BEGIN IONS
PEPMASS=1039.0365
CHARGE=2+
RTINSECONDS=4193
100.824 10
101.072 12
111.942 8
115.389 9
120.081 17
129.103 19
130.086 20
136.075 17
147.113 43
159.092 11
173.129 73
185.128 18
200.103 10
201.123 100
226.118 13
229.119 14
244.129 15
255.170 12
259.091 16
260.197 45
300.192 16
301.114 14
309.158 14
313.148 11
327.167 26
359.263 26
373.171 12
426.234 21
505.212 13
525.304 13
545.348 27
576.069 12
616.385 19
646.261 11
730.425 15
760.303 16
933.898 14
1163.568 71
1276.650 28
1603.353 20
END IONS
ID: SLVSGVEELGGGFDNAWVIK
Conf.: very high
PTMs: none
Molecular formula: C94H145N23O30
Monoisotopic mass: 2076.0528 Da
Precursor mass error: +2.7 ppm
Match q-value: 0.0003
From protein: Aldose 1-epimerase (galM, S6A0Y7)
Protein positions: 259-278
Peak assignments:
120.08 → imm. F
129.10 → y1-H2O
130.09 → y1-NH3
147.11 → y1
159.09 → imm. W
173.13 → a2
201.12 → b2
226.12 → int. VSG-H2O
229.12 → int. VE
244.13 → int. VSG
259.09 → int. EE
260.20 → y2
300.19 → b3
301.11 → int. DNA
359.26 → y3
373.17 → int. SGVE
426.23 → b5-H2O
525.30 → b6-H2O
545.35 → y4
616.39 → y5
730.43 → y6
1163.57 → y11
1276.65 → y12

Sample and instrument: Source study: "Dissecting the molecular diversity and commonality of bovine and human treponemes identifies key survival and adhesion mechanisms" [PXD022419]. Sample details: organism: Treponema pedis; material: cell pellet. enzyme=trypsin. Instrument of acquisition: Q Exactive.